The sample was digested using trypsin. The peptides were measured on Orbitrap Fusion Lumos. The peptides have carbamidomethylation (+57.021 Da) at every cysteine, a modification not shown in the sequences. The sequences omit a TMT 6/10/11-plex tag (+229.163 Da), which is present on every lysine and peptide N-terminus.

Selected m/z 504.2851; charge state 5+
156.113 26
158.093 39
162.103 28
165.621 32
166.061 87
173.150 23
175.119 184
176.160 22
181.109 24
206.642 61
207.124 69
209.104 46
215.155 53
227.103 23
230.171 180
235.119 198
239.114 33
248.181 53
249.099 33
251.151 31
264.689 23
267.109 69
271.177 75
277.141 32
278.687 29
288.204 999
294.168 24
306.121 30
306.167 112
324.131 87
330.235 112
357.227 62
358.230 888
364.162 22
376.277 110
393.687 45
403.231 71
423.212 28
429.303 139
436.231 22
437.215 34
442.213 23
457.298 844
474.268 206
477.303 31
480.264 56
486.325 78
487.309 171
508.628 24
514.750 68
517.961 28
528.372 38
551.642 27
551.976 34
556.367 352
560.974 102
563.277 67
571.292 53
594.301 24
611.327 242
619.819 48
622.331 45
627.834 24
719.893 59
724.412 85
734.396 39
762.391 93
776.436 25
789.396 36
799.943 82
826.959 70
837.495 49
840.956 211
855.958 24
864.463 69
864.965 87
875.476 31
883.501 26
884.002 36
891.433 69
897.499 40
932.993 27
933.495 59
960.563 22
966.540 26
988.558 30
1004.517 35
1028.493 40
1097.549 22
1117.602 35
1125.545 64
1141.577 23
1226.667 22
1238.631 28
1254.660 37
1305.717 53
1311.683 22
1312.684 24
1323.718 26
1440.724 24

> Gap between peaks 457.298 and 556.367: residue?
Delta = 99.069; match: valine (V) (residue mass 99.068).

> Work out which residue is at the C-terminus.
It is arginine (R).

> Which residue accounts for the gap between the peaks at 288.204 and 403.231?
Delta = 115.027; match: aspartate (D) (residue mass 115.027).

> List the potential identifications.
QVVPHEHRPEIELLHADLR
Confidence in the match: 0.99

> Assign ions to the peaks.
| m/z | ion |
|---|---|
| 158.093 | y1-NH3 |
| 175.119 | y1 |
| 181.109 | HA-CO internal |
| 207.124 | PH-CO internal |
| 209.104 | HA internal |
| 227.103 | PE internal |
| 230.171 | cleaved tag |
| 235.119 | PH internal |
| 239.114 | HE-CO internal |
| 249.099 | HE-H2O internal |
| 251.151 | LH internal |
| 267.109 | HE internal |
| 271.177 | y2-NH3 |
| 288.204 | y2 |
| 294.168 | HR internal |
| 306.167 | y5++ |
| 324.131 | HAD internal |
| 330.235 | a1 |
| 358.230 | b1 |
| 364.162 | PHE internal |
| 403.231 | y3 |
| 423.212 | EHR internal |
| 429.303 | a2 |
| 437.215 | LHAD internal |
| 457.298 | b2 |
| 474.268 | y4 |
| 480.264 | b10+++ |
| 517.961 | b11+++ |
| 528.372 | a3 |
| 556.367 | b3 |
| 560.974 | b12+++ |
| 594.301 | y5-NH3 |
| 611.327 | y5 |
| 622.331 | y15+++ |
| 719.893 | b10++ |
| 724.412 | y6 |
| 776.436 | b11++ |
| 799.943 | y13++ |
| 837.495 | y7 |
| 840.956 | b12++ |
| 855.958 | y14-NH3++ |
| 864.463 | y14++ |
| 864.965 | y14++ M+1 |
| 897.499 | b13++ |
| 932.993 | y15++ |
| 933.495 | y15++ M+1 |
| 966.540 | y8 |
| 1305.717 | y11 |

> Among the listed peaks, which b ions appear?
b1, b2, b3, b10, b11, b12 and b13.

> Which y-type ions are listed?
y1, y2, y3, y4, y5, y6, y7, y8, y11, y13, y14 and y15.

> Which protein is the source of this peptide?
Laminin subunit alpha-5 (Lama5, Q61001), residues 1666 to 1684.